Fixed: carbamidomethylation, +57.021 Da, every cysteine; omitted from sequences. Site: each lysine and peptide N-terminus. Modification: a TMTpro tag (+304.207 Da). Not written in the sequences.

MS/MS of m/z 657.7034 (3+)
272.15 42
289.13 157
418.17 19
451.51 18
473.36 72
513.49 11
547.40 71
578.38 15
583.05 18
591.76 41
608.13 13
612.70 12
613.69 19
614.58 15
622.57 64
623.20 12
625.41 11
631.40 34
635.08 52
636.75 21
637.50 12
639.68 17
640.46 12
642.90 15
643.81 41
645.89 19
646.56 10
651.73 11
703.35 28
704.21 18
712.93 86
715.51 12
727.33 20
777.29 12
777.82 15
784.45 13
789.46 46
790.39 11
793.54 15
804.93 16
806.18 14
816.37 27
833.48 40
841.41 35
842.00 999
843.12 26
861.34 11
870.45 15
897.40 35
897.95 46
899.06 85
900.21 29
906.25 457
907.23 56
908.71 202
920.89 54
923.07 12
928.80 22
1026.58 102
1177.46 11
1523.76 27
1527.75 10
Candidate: LEIERPILGQNDNR
P(correct): 99%
Mods: only the fixed ones; Precursor error: +0.7 ppm; Share of listed intensity explained: 53%; Protein: Protein NDRG3 (Ndrg3, Q9QYF9); Protein's organism: Mus musculus; Order not shown by the fragments: L1-E2, I3-E4, P6-I7, G9-D12
Peaks accounted for: 289.13 y2 | 703.35 y6 | 816.37 y7 | 1026.58 y9 | 591.76 y10^2 | 712.93 y12^2 | 547.40 b2 | 789.46 b4 | 473.36 b5^2 | 635.08 b8^2 | 842.00 b12^2 | 899.06 b13^2 | 272.15 y2-NH3 | 790.39 b4 isotope

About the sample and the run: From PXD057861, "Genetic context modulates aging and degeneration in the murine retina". Source species: Mus musculus. Experimental condition: material: retina; mixed conditions: nine mouse strains at 4, 12 and 18 months, both sexes, plus pooled carrier channel. The proteins were cleaved with trypsin. Note that the data were acquired on Orbitrap Eclipse with CID fragmentation. Fragment masses are of low resolution, good to about 0.5 m/z.